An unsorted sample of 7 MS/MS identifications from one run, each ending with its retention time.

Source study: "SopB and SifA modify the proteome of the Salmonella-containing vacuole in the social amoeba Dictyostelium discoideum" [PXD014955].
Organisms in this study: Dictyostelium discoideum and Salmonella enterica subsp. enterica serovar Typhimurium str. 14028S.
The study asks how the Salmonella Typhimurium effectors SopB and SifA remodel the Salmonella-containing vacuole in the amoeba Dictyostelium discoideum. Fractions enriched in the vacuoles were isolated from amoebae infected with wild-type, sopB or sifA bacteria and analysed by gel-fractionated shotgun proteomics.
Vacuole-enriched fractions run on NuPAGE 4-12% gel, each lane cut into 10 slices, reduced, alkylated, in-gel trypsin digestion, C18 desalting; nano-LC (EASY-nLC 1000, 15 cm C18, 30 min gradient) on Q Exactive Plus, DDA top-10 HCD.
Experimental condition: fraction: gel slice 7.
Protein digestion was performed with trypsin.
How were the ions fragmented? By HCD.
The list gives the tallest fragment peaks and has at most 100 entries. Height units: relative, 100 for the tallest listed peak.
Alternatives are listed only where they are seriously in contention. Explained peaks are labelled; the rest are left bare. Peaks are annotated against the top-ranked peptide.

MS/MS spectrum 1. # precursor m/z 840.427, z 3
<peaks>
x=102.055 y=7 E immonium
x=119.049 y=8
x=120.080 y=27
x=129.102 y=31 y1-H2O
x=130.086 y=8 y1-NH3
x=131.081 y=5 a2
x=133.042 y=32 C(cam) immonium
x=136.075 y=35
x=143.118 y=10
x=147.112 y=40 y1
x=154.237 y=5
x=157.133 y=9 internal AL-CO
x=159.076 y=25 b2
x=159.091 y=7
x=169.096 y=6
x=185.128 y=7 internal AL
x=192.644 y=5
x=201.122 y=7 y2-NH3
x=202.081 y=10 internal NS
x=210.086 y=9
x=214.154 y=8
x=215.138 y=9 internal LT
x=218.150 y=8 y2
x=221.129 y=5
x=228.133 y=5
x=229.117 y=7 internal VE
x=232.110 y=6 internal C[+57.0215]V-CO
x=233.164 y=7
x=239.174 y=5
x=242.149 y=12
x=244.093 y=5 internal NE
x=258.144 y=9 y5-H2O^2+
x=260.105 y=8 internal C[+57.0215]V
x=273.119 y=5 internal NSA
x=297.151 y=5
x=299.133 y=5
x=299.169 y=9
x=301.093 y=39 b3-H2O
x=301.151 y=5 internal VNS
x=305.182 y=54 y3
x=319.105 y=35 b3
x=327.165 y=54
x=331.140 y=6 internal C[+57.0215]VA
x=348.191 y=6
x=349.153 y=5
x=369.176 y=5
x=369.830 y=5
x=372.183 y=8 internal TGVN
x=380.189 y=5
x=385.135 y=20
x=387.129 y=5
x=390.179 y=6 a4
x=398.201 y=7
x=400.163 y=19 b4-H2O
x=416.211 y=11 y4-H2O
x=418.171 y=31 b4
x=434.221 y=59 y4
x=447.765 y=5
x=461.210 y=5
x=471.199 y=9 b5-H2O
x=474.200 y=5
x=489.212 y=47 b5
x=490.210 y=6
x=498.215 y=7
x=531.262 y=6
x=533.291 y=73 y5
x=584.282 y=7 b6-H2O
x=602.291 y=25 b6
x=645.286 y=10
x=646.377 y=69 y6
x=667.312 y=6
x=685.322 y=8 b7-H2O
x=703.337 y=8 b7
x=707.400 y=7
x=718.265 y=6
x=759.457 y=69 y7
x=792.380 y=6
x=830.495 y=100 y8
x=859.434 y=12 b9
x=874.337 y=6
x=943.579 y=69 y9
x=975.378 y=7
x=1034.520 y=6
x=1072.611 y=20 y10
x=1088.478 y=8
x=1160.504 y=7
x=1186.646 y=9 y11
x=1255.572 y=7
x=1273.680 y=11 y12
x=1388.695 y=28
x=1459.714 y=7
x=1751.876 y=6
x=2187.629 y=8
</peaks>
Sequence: ASC[+57.0215]VALTGVNSADSNELALLVESAK
Match confidence: 99%
Lower-ranked matches: nothing close
Recorded at 20.9 min

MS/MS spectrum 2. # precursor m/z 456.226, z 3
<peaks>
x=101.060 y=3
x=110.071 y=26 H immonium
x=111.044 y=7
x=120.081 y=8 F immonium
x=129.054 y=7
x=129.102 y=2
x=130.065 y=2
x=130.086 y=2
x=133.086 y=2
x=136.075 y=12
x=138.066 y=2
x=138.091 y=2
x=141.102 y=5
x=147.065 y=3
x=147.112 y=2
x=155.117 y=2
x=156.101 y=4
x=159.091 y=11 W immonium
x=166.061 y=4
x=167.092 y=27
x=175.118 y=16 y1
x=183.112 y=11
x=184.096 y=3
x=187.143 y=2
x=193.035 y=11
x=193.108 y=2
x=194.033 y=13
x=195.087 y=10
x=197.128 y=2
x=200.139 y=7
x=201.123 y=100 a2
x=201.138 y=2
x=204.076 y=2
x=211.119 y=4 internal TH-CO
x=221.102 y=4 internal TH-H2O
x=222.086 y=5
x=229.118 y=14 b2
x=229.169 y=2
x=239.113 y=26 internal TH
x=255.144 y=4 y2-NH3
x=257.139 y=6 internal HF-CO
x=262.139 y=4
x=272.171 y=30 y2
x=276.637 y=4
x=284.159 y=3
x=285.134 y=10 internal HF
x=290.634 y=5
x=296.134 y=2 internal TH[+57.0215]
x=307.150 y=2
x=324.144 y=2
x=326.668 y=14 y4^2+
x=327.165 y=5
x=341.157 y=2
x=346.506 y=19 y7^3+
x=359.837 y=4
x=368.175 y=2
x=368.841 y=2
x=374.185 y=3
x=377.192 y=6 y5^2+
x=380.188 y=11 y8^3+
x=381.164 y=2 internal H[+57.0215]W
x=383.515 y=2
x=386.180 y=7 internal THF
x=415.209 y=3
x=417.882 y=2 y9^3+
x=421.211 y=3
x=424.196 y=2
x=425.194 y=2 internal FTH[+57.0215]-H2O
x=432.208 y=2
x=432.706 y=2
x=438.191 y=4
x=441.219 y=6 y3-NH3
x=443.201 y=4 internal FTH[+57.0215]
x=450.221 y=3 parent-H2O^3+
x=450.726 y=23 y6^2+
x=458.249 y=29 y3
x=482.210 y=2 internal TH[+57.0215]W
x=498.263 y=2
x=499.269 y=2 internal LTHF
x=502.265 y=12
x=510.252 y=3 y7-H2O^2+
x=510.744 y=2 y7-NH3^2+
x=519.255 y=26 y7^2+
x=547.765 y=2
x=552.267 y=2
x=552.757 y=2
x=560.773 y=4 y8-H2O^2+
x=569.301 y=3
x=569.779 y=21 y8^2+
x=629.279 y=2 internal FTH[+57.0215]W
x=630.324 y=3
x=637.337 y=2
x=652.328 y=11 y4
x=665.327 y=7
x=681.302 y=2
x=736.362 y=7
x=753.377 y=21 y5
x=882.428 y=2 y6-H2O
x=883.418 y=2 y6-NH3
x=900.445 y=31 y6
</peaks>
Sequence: DLTHFTH[+57.0215]WPR
Match confidence: 90%
Lower-ranked matches: nothing close
Recorded at 11.8 min

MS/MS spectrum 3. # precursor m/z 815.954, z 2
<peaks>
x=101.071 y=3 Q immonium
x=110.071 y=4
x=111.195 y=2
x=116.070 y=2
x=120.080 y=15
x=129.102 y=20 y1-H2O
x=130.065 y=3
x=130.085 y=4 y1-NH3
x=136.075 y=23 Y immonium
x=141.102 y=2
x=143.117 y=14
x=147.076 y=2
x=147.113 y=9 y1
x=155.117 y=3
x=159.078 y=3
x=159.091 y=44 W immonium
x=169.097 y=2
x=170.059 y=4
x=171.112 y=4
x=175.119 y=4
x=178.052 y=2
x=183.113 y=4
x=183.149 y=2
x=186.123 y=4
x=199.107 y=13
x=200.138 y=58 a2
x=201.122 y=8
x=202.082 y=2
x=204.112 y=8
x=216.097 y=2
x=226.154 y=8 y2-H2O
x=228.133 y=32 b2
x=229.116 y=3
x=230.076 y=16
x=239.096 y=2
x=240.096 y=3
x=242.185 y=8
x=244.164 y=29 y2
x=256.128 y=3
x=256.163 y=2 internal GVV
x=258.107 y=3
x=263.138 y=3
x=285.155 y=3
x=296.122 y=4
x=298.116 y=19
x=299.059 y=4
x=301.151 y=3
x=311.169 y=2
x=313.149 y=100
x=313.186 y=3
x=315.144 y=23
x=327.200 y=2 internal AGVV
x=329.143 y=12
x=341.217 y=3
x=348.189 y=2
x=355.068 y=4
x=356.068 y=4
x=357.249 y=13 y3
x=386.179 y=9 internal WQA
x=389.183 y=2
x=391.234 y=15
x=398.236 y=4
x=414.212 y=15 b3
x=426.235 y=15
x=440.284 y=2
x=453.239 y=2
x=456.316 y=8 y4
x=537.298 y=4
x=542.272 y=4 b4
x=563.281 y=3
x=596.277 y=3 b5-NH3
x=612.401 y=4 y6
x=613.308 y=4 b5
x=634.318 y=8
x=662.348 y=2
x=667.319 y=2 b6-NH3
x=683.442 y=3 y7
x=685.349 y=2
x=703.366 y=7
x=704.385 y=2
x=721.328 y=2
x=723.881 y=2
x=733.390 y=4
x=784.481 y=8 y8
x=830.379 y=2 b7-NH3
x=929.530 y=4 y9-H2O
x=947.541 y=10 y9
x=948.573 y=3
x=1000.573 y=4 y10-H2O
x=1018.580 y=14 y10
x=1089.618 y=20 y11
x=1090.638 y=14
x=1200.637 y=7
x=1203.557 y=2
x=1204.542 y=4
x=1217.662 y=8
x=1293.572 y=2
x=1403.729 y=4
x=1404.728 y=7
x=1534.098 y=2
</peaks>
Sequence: NIWQAAYTAGVVLPK
Match confidence: 99%
Lower-ranked matches: nothing close
Recorded at 19.2 min

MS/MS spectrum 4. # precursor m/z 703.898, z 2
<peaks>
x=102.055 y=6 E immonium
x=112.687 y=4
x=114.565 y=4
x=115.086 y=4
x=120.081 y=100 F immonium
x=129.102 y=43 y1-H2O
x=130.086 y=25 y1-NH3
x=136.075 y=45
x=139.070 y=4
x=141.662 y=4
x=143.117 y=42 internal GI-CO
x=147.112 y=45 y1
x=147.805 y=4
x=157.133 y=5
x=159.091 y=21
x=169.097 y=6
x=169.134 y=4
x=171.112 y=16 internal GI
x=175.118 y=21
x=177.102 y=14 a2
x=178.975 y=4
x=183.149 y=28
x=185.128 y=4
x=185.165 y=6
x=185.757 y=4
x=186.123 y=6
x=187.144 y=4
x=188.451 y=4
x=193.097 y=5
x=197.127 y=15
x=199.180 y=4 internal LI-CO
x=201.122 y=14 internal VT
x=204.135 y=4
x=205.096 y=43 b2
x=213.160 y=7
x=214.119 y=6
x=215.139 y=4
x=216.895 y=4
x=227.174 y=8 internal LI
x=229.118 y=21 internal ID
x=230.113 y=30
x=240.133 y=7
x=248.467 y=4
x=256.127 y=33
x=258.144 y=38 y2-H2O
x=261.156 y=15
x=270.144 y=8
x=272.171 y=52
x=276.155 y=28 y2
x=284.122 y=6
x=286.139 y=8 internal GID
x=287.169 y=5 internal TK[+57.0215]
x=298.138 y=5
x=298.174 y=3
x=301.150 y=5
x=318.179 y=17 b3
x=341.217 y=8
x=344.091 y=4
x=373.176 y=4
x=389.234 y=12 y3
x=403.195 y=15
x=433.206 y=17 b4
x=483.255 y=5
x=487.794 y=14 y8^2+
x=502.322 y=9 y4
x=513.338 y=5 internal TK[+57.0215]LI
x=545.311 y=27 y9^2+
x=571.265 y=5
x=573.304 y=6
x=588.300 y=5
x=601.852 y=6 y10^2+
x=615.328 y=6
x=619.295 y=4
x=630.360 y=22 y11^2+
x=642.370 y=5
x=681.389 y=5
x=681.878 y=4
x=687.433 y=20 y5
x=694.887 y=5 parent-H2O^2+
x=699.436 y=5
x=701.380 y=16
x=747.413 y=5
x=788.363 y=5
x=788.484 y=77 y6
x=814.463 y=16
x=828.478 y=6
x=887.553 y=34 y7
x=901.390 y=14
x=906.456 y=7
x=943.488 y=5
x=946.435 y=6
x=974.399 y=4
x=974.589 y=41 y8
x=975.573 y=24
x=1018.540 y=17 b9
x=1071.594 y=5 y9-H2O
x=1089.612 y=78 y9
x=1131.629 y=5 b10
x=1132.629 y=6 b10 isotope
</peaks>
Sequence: FGIDSVTK[+57.0215]LIEK
Match confidence: 90%
Lower-ranked matches: nothing close
Recorded at 17.0 min

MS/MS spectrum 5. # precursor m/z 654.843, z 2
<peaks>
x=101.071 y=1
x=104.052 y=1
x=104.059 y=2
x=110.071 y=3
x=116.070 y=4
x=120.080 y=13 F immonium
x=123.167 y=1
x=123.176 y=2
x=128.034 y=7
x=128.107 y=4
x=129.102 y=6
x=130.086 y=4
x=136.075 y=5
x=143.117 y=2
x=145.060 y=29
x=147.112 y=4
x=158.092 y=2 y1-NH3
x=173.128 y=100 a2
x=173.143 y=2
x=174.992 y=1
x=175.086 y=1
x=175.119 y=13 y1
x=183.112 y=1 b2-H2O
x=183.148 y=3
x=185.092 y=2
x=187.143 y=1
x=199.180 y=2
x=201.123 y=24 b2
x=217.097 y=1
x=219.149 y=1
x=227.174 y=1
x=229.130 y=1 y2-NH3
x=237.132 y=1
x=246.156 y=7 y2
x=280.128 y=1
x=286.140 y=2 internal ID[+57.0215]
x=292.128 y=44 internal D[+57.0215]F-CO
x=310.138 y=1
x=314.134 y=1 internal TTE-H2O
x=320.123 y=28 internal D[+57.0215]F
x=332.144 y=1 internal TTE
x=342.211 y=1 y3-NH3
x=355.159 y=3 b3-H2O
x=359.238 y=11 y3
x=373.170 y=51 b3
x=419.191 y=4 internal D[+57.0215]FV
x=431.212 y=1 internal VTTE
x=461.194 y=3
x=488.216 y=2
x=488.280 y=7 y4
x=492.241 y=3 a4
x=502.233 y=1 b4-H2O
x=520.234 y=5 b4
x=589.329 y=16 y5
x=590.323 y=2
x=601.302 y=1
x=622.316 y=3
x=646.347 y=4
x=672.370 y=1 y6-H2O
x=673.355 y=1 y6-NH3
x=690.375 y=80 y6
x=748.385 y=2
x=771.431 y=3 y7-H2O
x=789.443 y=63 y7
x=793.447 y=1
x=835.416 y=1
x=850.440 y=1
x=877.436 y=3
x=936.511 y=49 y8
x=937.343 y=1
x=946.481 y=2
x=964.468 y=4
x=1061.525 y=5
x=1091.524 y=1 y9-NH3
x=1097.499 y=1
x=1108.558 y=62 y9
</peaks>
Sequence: SID[+57.0215]FVTTEIAR
Match confidence: 90%
Lower-ranked matches: nothing close
Recorded at 14.4 min

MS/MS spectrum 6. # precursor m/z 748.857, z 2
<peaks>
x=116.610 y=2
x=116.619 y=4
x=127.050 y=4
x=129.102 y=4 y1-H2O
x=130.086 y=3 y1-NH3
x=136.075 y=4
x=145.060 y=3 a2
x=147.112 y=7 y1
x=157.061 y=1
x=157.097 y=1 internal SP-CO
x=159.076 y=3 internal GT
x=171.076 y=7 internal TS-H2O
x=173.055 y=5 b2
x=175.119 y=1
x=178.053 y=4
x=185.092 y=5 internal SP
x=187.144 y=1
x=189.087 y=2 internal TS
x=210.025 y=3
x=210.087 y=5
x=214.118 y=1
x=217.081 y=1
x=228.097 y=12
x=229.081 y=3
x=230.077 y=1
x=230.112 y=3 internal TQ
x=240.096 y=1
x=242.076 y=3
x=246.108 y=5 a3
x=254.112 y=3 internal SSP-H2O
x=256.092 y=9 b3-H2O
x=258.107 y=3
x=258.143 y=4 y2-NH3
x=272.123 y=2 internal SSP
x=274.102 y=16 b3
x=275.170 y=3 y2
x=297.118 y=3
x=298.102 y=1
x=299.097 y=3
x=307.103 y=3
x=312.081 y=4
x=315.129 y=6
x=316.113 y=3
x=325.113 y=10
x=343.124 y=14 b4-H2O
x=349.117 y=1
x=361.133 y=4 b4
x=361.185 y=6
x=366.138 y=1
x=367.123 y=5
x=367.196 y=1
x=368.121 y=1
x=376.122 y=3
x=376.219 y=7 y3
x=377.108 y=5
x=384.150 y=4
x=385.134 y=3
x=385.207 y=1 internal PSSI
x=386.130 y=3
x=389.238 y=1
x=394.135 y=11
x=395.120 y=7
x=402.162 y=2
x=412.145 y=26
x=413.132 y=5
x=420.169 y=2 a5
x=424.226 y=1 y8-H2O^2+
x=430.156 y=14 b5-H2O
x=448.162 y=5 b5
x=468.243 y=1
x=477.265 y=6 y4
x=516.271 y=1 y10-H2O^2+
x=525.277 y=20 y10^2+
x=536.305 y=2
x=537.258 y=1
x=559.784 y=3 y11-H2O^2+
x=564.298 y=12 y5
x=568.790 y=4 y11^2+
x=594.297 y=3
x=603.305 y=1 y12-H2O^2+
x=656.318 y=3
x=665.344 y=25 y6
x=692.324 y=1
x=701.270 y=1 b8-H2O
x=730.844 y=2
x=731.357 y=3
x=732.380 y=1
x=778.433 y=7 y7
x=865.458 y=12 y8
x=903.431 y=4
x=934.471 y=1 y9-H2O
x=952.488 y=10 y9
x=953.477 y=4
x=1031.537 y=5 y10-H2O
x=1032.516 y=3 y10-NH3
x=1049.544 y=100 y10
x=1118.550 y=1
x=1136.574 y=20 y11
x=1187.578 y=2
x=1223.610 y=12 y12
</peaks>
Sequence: N[+0.9840]GTSSPSSITSTTQK
Match confidence: 98%
Lower-ranked matches: nothing close
Recorded at 8.1 min

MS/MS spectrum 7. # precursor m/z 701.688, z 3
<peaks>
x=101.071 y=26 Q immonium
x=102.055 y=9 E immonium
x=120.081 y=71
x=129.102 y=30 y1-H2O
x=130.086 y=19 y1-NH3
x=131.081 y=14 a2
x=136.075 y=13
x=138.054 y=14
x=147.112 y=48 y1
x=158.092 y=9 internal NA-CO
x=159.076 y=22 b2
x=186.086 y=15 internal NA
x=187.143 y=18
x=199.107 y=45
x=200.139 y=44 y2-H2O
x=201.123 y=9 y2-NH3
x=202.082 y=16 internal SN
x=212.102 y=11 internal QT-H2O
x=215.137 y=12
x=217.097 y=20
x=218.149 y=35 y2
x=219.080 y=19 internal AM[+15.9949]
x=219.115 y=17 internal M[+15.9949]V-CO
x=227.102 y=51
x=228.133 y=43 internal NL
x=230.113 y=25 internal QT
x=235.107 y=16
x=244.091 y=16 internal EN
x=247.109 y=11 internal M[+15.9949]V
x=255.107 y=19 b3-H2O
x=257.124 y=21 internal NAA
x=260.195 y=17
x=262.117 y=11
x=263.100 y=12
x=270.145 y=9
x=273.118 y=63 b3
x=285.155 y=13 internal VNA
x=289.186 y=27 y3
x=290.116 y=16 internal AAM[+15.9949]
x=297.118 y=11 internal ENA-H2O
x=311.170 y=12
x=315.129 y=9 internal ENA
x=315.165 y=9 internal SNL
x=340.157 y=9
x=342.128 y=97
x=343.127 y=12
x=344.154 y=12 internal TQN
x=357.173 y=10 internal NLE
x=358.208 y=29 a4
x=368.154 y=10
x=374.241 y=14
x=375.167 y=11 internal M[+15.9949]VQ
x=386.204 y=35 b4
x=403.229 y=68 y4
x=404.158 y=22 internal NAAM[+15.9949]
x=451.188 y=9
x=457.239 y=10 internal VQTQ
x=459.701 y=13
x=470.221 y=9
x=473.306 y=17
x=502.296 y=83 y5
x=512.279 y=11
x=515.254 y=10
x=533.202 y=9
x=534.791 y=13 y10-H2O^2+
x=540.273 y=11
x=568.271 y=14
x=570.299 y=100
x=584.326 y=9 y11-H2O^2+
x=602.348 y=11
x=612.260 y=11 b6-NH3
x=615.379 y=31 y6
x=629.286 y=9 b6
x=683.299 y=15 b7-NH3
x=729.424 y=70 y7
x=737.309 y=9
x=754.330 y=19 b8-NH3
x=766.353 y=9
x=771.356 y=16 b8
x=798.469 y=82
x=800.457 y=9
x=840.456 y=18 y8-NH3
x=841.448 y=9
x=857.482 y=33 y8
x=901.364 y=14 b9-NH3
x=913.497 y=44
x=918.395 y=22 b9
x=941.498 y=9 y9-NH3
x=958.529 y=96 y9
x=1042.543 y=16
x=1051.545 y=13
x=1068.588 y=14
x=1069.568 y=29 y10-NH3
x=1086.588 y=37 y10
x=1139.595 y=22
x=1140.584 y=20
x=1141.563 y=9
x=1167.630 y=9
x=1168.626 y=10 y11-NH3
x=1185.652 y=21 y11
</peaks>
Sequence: ASNLENAAM[+15.9949]VQTQNIVNAAK
Match confidence: 99%
Lower-ranked matches: nothing close
Recorded at 15.0 min